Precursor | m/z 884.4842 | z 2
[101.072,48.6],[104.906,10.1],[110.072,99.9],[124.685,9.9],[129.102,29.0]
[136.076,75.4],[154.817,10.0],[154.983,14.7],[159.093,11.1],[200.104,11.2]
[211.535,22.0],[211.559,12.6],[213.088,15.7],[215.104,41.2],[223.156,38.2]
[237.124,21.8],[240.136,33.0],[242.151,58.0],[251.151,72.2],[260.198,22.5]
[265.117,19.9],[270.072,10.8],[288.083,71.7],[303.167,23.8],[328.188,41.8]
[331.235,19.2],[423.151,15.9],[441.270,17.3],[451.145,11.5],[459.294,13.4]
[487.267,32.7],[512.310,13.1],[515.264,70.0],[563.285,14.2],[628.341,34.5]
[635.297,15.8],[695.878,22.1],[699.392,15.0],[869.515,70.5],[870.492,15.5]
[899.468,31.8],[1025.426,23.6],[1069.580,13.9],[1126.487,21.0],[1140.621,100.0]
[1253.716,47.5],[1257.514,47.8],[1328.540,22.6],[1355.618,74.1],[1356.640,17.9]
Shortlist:
* TYLHLAAEPELAQALK [99%]
Mods: none
Precursor error: -1.6 ppm
Bonds covered: 9 of 15
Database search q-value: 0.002
Source protein: Alanine dehydrogenase (ald, Q08352)
Observed mass: 1766.954 Da
Fragment annotation: 260.198 y2+, 331.235 y3+, 459.294 y4+, 869.515 y8+, 1140.621 y11+, 1253.716 y12+, 265.117 b2+, 515.264 b4+, 628.341 b5+, 699.392 b6+, 899.468 b8+, 563.285 b10++, 129.102 y1-H2O+, 237.124 a2+, 487.267 a4+, 200.104 int AQ, 223.156 int LH-CO, 251.151 int LH, 101.072 immonium Q, 110.072 immonium H, 136.076 immonium Y

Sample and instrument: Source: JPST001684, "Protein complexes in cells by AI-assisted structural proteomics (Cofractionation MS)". The sample comes from Bacillus subtilis subsp. subtilis str. 168. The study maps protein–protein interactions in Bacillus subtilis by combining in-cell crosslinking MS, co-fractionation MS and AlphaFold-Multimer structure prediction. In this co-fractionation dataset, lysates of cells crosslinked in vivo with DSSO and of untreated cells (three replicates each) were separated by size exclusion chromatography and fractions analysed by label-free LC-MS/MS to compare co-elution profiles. Sample details: strain: 168. The peptides come from proteins digested with trypsin. The instrument in this experiment was Q Exactive.